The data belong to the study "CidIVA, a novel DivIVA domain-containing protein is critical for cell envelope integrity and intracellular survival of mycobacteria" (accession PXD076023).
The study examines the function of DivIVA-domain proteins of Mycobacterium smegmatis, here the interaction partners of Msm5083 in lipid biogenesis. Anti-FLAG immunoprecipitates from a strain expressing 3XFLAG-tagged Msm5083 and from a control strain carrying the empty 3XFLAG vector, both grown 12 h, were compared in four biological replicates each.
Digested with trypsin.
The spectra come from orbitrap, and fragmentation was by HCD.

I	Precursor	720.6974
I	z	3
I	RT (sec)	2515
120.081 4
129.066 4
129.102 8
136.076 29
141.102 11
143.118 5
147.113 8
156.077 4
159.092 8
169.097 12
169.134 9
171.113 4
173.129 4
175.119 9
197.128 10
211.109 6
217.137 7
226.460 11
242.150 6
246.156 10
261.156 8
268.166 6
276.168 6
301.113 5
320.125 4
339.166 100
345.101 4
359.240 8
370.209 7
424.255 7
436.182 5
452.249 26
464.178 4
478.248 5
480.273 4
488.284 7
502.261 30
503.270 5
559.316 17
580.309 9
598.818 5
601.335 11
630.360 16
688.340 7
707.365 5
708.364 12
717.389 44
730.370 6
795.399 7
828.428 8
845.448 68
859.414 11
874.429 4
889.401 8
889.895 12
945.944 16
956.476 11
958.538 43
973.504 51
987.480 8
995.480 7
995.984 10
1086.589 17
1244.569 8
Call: GIYPTAVTIGAEGAEEVPETR
How sure: highly likely, 90%
Lower-ranked matches: n/a
Mods: none
Molecular formula: C94H150N24O34
Precursor error: -2.0 ppm
Bond coverage: 9 of 20
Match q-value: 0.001
Neutral mass: 2159.070 Da
Stretches of unproven order: G1-I2, Y3-I9, G10-E12, G13-A14, P18-E19
Explained peaks: y_1 = 175.119, y_2 = 276.168, y_4 = 502.261, y_5 = 601.335, y_6 = 730.370, y_7 = 859.414, y_9 = 987.480, y_12 = 1244.569, y_19++ = 995.480, b_2 = 171.113, a_2 = 143.118, Imm-Y = 136.076, y_19++ isotope = 995.984